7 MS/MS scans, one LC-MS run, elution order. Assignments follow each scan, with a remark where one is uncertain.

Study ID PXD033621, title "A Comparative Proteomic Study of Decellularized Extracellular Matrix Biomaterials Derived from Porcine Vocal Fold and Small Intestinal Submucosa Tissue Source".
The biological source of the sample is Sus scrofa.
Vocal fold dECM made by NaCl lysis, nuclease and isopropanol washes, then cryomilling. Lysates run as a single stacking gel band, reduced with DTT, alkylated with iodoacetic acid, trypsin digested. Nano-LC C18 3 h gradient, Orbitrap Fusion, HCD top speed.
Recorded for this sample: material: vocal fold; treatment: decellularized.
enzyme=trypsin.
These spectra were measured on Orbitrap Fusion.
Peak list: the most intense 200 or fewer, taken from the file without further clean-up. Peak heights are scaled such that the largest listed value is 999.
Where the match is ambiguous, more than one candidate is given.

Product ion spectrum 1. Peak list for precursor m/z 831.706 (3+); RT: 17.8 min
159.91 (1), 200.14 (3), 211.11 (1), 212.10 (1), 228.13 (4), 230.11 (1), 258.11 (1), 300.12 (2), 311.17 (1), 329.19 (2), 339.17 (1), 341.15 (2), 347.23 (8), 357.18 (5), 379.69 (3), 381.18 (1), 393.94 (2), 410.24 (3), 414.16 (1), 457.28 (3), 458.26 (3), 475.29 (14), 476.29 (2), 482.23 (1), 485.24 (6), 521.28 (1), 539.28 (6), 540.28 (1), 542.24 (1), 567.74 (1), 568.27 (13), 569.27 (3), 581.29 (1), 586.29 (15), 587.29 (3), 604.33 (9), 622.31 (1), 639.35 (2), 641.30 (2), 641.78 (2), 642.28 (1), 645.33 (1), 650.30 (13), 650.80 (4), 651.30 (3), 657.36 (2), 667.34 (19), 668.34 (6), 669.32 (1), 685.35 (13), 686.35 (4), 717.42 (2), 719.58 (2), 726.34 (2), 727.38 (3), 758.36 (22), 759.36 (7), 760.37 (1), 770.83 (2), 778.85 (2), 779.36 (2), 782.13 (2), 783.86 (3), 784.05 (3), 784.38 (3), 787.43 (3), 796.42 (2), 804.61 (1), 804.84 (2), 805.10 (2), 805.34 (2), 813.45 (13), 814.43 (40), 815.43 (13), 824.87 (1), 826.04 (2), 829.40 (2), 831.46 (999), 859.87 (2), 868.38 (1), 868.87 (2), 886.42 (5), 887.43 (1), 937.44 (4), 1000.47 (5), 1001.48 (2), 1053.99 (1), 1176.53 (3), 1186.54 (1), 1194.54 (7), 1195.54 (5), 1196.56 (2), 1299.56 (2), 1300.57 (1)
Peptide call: GDAGPAGPKGEP(+15.99)GSP(+15.99)GENGAP(+15.99)GQMGPR - 30%; else GDAGPAGPKGEP(+15.99)GSP(+15.99)GENGAPGQM(+15.99)GPR - 5%; else none of these - 65%
These differ only in where the modification sits.
Identified fragments, taking the likeliest candidate: 258.11: int(P(+15.99)GS); 300.12: int(GEP(+15.99)); 341.15: int(DAGP); 379.69: y7(2+); 414.16: int(P(+15.99)GEN); 641.78: y13-NH3(2+); 642.28: y13-NH3(2+) isotope; 650.30: y13(2+); 650.80: y13(2+) isotope; 758.36: y7; 759.36: y7 isotope; 760.37: y7 2nd isotope; 778.85: y16(2+); 826.04: p-NH3(3+); 829.40: y8; 859.87: b20-NH3(2+); 868.38: b20(2+); 868.87: b20(2+) isotope; 886.42: y9; 887.43: y9 isotope; 937.44: b11; 1000.47: y10; 1176.53: b14-H2O; 1186.54: y12; 1194.54: b14; 1195.54: b14 isotope; 1196.56: b14 2nd isotope; 1299.56: y13; 1300.57: y13 isotope

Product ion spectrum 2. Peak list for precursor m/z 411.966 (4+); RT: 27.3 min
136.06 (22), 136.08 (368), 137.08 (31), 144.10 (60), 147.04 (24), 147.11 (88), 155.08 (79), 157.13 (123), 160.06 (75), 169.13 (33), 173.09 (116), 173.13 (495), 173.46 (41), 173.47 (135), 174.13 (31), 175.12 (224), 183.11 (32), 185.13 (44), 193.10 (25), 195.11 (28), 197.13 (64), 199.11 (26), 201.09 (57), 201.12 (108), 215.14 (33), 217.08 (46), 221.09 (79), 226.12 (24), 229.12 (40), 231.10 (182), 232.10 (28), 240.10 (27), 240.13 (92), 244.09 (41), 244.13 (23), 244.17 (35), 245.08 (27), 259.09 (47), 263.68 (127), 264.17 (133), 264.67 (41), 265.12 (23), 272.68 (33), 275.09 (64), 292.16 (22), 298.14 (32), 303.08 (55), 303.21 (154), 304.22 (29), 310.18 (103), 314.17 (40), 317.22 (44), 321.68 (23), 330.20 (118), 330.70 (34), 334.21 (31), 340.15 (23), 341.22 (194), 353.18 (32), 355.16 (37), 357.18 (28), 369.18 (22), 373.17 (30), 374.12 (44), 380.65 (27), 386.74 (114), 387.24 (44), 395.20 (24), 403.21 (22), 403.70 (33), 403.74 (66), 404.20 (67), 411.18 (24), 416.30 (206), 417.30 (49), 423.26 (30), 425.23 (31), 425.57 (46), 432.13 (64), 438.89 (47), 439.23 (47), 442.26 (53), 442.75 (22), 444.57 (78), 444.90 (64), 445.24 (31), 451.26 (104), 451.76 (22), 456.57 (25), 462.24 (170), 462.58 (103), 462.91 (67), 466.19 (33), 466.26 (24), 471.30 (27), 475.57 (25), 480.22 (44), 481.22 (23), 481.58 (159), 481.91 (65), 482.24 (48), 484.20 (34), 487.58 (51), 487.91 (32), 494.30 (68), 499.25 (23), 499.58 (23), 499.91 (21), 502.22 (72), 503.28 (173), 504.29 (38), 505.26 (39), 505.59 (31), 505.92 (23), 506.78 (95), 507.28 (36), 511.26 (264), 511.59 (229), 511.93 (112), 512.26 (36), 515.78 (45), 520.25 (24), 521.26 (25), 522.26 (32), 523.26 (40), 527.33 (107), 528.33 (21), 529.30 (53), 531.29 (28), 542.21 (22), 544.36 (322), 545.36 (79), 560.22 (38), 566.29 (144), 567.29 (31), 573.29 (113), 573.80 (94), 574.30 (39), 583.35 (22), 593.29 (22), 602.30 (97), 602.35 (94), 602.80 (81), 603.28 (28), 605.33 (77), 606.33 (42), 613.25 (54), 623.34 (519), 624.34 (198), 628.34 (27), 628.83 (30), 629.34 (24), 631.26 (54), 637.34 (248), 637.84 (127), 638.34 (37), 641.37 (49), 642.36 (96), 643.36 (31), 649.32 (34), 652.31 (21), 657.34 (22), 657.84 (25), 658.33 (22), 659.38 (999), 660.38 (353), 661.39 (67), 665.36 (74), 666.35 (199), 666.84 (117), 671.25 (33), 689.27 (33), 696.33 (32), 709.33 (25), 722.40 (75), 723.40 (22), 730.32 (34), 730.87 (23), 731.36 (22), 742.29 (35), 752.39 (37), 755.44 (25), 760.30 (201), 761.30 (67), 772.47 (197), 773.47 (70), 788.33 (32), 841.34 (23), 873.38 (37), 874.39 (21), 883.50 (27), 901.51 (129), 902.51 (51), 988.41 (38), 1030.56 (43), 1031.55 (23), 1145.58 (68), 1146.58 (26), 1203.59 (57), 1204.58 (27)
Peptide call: IAEK(+58.01)DEEIDQLKR - 70%; else none of these - 30%
Identified fragments: 157.13: a2; 173.09: int(AE-CO); 175.12: y1; 185.13: b2; 201.09: int(AE); 201.12: int(ID-CO); 217.08: int(DE-CO); 229.12: int(ID); 231.10: int(EE-CO); 232.10: int(EE-CO) isotope; 244.09: int(DQ); 245.08: int(DE); 259.09: int(EE); 264.17: y4-NH3(2+); 264.67: y4-NH3(2+) isotope; 272.68: y4(2+); 303.21: y2; 304.22: y2 isotope; 314.17: b3; 321.68: y5-NH3(2+); 330.20: y5(2+); 330.70: y5(2+) isotope; 357.18: int(IDQ); 374.12: int(DEE); 386.74: y6(2+); 387.24: y6(2+) isotope; 416.30: y3; 417.30: y3 isotope; 442.26: y7-H2O(2+); 442.75: y7-H2O(2+) isotope; 444.57: y10(3+); 444.90: y10(3+) isotope; 445.24: y10(3+) 2nd isotope; 451.26: y7(2+); 451.76: y7(2+) isotope; 487.58: y11(3+); 487.91: y11(3+) isotope; 502.22: int(AEK(+58.01)D); 506.78: y8-H2O(2+); 507.28: y8-H2O(2+) isotope; 511.26: y12(3+); 511.59: y12(3+) isotope; 511.93: y12(3+) 2nd isotope; 512.26: y12(3+) 3rd isotope; 515.78: y8(2+); 527.33: y4-NH3; 528.33: y4-NH3 isotope; 544.36: y4; 545.36: y4 isotope; 560.22: int(EK(+58.01)DE); 573.29: y9(2+); 573.80: y9(2+) isotope; 574.30: y9(2+) 2nd isotope; 641.37: y5-H2O; 642.36: y5-NH3; 643.36: y5-NH3 isotope; 657.34: y10-H2O(2+); 657.84: y10-NH3(2+); 659.38: y5; 660.38: y5 isotope; 661.39: y5 2nd isotope; 666.35: y10(2+); 666.84: y10(2+) isotope; 730.87: y11(2+); 755.44: y6-NH3; 772.47: y6; 773.47: y6 isotope; 873.38: b7; 883.50: y7-H2O; 901.51: y7; 902.51: y7 isotope; 1030.56: y8; 1145.58: y9; 1146.58: y9 isotope

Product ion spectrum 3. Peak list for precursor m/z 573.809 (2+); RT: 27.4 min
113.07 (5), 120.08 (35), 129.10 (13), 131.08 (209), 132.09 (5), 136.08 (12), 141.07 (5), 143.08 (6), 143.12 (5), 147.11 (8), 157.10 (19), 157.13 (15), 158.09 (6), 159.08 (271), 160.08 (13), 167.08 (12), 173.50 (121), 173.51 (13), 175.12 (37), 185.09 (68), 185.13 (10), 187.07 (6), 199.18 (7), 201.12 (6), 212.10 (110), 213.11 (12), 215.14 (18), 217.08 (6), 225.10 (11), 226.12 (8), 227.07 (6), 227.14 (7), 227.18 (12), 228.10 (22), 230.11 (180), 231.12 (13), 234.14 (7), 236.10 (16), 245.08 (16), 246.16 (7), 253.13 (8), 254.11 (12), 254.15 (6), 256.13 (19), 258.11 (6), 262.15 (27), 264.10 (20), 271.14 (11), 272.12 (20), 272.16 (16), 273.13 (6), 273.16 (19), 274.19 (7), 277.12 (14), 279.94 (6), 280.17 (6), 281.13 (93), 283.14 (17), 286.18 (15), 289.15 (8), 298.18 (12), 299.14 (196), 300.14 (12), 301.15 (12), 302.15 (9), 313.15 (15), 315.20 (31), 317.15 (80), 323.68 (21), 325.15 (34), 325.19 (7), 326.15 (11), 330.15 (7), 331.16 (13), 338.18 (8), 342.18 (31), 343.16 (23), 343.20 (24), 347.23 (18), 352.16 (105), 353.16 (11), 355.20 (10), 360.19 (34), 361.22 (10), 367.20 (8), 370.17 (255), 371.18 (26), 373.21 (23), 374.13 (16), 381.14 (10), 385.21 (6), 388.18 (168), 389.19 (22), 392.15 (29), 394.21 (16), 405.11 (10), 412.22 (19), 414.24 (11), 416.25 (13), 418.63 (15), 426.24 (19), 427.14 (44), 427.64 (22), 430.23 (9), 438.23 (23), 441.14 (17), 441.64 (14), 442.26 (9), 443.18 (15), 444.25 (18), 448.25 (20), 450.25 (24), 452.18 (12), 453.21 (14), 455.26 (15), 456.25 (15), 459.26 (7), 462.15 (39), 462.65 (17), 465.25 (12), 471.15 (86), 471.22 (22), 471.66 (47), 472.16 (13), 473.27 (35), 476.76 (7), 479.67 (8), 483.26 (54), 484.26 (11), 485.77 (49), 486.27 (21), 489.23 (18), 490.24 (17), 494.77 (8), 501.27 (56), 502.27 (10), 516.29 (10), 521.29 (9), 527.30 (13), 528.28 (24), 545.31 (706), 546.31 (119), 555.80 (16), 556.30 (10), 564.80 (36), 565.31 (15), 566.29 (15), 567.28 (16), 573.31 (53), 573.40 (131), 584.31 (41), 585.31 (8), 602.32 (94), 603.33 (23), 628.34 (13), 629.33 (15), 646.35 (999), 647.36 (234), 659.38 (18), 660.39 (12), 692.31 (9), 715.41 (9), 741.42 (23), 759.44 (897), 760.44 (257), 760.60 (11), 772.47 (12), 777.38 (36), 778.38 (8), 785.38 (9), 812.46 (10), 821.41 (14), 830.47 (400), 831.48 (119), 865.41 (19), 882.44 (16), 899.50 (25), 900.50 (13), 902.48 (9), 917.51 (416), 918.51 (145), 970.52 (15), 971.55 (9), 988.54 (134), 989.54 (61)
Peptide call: SAASAITPSVSR - 99%
Identified fragments: 131.08: a2; 132.09: a2 isotope; 141.07: b2-H2O; 143.08: int(AA); 157.10: int(PS-CO); 157.13: int(AI-CO); 158.09: y1-NH3; 159.08: b2; 160.08: b2 isotope; 167.08: int(PS-H2O); 175.12: y1; 185.09: int(PS); 185.13: int(AI); 212.10: b3-H2O; 213.11: b3-H2O isotope; 215.14: int(IT); 230.11: b3; 231.12: b3 isotope; 254.15: int(SAI-H2O); 262.15: y2; 272.16: int(SAI); 286.18: int(AIT); 289.15: a4; 299.14: b4-H2O; 300.14: b4-H2O isotope; 301.15: int(AASA); 317.15: b4; 323.68: y6(2+); 343.20: int(ASAI); 360.19: a5; 361.22: y3; 370.17: b5-H2O; 371.18: b5-H2O isotope; 373.21: int(SAIT); 385.21: int(TPSV); 388.18: b5; 389.19: b5 isotope; 448.25: y4; 450.25: y9-H2O(2+); 459.26: y9(2+); 473.27: a6; 483.26: b6-H2O; 484.26: b6-H2O isotope; 485.77: y10-H2O(2+); 486.27: y10-H2O(2+) isotope; 494.77: y10(2+); 501.27: b6; 521.29: y11-H2O(2+); 527.30: y5-H2O; 528.28: y5-NH3; 545.31: y5; 546.31: y5 isotope; 564.80: p-H2O(2+); 584.31: b7-H2O; 585.31: b7-H2O isotope; 628.34: y6-H2O; 629.33: y6-NH3; 646.35: y6; 647.36: y6 isotope; 741.42: y7-H2O; 759.44: y7; 760.44: y7 isotope; 812.46: y8-H2O; 830.47: y8; 831.48: y8 isotope; 899.50: y9-H2O; 900.50: y9-H2O isotope; 917.51: y9; 918.51: y9 isotope; 988.54: y10; 989.54: y10 isotope

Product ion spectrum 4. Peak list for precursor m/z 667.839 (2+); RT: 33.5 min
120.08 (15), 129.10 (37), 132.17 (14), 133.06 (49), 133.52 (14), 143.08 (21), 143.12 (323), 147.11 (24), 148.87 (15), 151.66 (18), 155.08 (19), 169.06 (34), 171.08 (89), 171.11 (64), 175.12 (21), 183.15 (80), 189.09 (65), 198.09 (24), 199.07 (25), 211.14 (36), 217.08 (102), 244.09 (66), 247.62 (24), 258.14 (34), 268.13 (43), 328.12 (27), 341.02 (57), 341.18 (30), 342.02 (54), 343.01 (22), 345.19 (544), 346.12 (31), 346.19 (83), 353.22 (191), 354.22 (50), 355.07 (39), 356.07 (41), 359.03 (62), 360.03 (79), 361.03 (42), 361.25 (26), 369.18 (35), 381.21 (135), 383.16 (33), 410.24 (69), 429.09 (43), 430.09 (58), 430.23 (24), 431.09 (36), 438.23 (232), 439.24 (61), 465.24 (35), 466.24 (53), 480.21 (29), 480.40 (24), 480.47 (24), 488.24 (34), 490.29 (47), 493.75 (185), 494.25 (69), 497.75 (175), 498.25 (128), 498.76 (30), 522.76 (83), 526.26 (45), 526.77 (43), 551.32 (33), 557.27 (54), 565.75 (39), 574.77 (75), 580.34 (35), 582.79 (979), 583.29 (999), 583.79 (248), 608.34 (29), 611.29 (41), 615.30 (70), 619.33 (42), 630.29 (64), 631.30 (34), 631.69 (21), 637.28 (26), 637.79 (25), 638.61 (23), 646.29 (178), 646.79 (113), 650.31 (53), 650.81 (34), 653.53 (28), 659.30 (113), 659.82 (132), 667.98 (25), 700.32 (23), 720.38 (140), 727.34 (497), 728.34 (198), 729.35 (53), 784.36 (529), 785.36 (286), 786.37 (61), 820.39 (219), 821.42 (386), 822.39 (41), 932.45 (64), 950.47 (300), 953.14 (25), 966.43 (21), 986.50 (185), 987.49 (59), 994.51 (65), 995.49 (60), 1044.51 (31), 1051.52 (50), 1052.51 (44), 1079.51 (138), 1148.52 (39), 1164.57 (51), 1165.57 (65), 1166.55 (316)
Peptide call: GLP(+15.99)GPIGPP(+15.99)GDP(+15.99)GR - 75%; else none of these - 25%
Identified fragments: 143.12: a2; 171.11: b2; 175.12: y1; 268.13: int(P(+15.99)GP); 341.18: b4; 345.19: y3; 346.19: y3 isotope; 381.21: int(LP(+15.99)GP); 383.16: int(PP(+15.99)GD); 410.24: a5; 438.23: b5; 439.24: b5 isotope; 497.75: y10(2+); 498.25: y10(2+) isotope; 498.76: y10(2+) 2nd isotope; 526.26: y11(2+); 526.77: y11(2+) isotope; 551.32: b6; 580.34: a7; 582.79: y12(2+); 583.29: y12(2+) isotope; 583.79: y12(2+) 2nd isotope; 608.34: b7; 630.29: y6; 727.34: y7; 728.34: y7 isotope; 729.35: y7 2nd isotope; 784.36: y8; 785.36: y8 isotope; 786.37: y8 2nd isotope; 994.51: y10; 1051.52: y11; 1052.51: y11 isotope; 1164.57: y12; 1165.57: y12 isotope

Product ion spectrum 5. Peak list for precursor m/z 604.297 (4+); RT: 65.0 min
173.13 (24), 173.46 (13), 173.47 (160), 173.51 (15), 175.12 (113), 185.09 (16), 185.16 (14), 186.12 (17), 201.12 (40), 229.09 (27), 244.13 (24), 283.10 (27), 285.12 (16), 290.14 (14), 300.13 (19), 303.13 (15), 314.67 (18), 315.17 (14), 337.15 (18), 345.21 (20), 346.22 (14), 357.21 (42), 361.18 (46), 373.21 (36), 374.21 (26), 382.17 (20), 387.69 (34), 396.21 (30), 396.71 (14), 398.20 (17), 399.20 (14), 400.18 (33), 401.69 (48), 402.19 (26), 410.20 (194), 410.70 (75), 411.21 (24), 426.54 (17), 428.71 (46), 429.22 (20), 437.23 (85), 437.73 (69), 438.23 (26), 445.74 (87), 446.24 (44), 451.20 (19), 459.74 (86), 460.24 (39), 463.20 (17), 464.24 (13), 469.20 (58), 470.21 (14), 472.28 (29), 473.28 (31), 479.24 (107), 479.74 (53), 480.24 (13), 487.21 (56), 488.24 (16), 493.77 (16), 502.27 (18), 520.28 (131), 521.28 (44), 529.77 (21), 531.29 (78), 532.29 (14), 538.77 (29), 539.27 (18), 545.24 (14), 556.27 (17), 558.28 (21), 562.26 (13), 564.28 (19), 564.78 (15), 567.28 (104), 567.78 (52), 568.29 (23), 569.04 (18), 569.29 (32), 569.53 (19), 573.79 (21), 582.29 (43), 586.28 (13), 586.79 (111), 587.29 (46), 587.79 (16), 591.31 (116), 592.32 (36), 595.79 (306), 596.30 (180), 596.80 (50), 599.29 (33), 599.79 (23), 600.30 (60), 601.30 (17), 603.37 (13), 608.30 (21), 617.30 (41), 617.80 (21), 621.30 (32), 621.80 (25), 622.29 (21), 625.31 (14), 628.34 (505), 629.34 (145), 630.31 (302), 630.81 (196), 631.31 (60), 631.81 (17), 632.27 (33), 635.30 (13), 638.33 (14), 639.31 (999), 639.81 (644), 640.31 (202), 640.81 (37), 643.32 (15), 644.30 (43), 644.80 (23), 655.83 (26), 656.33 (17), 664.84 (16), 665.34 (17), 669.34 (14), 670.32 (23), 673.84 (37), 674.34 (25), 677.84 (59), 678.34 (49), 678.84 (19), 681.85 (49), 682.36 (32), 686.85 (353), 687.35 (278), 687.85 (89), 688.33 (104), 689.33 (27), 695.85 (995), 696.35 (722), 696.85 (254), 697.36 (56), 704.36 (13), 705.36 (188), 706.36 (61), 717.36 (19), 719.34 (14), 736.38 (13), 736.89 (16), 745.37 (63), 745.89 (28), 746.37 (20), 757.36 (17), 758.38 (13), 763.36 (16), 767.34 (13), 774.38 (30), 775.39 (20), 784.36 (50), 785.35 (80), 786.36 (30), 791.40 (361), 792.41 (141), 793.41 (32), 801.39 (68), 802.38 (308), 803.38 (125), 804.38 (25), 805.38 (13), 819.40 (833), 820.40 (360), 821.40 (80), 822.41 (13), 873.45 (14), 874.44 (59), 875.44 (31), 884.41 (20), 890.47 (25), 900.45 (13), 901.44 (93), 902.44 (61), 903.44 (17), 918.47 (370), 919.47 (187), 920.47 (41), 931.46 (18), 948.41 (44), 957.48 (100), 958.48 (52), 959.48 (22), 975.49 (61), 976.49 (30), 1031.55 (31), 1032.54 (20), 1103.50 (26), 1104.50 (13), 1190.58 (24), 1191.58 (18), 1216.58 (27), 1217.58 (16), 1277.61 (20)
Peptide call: no reliable match

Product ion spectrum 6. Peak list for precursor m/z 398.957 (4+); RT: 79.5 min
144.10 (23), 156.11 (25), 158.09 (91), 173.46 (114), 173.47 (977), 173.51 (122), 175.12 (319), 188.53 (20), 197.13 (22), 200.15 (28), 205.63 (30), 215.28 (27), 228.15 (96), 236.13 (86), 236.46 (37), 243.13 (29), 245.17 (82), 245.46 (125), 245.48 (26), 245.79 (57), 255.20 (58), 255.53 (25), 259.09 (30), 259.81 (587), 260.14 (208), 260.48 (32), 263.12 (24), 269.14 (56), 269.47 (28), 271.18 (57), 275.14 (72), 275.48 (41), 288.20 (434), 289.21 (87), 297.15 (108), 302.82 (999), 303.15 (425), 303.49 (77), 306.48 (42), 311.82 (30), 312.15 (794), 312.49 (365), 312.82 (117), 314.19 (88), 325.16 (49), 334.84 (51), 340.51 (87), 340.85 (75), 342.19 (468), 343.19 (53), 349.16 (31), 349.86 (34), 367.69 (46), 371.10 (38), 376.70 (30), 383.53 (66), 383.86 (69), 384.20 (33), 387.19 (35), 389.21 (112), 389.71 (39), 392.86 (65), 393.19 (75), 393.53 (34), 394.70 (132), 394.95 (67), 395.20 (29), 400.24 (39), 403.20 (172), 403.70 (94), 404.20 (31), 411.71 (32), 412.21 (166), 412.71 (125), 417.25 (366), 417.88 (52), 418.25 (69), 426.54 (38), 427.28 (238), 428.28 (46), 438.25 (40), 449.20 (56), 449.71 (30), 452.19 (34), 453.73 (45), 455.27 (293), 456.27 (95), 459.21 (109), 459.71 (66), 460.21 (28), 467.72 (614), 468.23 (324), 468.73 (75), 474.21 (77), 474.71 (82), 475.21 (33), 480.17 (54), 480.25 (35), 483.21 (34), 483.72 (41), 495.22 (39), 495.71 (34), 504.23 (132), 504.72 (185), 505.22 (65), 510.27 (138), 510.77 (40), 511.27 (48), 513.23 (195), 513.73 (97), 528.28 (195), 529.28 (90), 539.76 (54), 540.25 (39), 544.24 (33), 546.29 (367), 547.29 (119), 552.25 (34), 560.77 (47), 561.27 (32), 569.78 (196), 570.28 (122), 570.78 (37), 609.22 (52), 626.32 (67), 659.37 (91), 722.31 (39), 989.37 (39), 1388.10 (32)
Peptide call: RANLLQAEIEELR, carrying a calcium ion in place of two protons (+37.947 Da) at an undetermined site - 90%
Identified fragments: 158.09: y1-NH3; 175.12: y1; 200.15: a2; 228.15: b2; 243.13: int(IE); 259.09: int(EE); 271.18: y2-NH3; 288.20: y2; 289.21: y2 isotope; 314.19: a3; 325.16: b3-NH3; 342.19: b3; 343.19: b3 isotope; 394.70: p-NH3(4+); 394.95: p-NH3(4+) isotope; 417.25: y3; 418.25: y3 isotope; 427.28: a4; 438.25: b4-NH3; 449.20: y7(2+); 449.71: y7(2+) isotope; 455.27: b4; 456.27: b4 isotope; 459.21: b8-NH3(2+); 459.71: b8-NH3(2+) isotope; 460.21: b8-NH3(2+) 2nd isotope; 467.72: b8(2+); 468.23: b8(2+) isotope; 468.73: b8(2+) 2nd isotope; 480.17: int(LQAE(+37.95)); 504.23: y8-H2O(2+); 504.72: y8-NH3(2+); 505.22: y8-NH3(2+) isotope; 513.23: y8(2+); 513.73: y8(2+) isotope; 528.28: y4-H2O; 529.28: y4-H2O isotope; 546.29: y4; 547.29: y4 isotope; 560.77: y9-H2O(2+); 561.27: y9-H2O(2+) isotope; 569.78: y9(2+); 570.28: y9(2+) isotope; 570.78: y9(2+) 2nd isotope; 659.37: y5

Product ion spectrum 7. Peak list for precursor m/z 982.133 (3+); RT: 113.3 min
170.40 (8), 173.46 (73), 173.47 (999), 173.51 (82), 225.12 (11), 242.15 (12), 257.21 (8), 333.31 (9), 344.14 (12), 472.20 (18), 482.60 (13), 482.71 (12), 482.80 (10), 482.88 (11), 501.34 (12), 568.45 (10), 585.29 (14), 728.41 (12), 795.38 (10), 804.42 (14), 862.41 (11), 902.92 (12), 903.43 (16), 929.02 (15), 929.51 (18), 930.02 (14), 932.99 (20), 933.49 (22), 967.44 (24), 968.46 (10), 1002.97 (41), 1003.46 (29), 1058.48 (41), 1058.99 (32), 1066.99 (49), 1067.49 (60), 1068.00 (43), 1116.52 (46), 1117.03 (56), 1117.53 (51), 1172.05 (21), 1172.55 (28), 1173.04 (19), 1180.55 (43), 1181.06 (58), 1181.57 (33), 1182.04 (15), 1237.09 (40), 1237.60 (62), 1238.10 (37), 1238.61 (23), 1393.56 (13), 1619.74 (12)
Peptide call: N(+0.98)DLQLQVQAEADGLADAEERC(+58.01)DQLIK - 85%; else none of these - 15%
Identified fragments: 242.15: int(GLA); 344.14: b3; 472.20: b4; 501.34: y4; 585.29: b5; 795.38: b7-NH3; 902.92: y16(2+); 967.44: y17(2+); 1002.97: y18(2+); 1003.46: y18(2+) isotope; 1058.48: y19-NH3(2+); 1058.99: y19-NH3(2+) isotope; 1066.99: y19(2+); 1067.49: y19(2+) isotope; 1068.00: y19(2+) 2nd isotope; 1116.52: y20(2+); 1117.03: y20(2+) isotope; 1117.53: y20(2+) 2nd isotope; 1172.05: y21-NH3(2+); 1172.55: y21-NH3(2+) isotope; 1173.04: y21-NH3(2+) 2nd isotope; 1180.55: y21(2+); 1181.06: y21(2+) isotope; 1181.57: y21(2+) 2nd isotope; 1237.09: y22(2+); 1237.60: y22(2+) isotope; 1238.10: y22(2+) 2nd isotope; 1238.61: y22(2+) 3rd isotope